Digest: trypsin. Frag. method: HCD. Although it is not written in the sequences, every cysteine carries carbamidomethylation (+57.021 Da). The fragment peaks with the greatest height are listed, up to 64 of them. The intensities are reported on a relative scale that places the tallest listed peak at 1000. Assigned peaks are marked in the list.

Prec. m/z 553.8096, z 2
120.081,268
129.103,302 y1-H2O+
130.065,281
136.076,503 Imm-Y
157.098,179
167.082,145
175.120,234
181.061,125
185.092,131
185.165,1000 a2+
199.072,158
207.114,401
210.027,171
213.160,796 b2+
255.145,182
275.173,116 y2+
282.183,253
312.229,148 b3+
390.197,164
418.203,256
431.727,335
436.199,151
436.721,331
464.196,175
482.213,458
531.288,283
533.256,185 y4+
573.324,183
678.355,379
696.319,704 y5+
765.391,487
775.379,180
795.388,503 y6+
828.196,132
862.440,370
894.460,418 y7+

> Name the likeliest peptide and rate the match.
VLVVYEEQK (very strong)

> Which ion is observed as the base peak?
At m/z 185.165 the ion is a2+, which denotes the first 2 residues (VL), charge 1+, minus CO.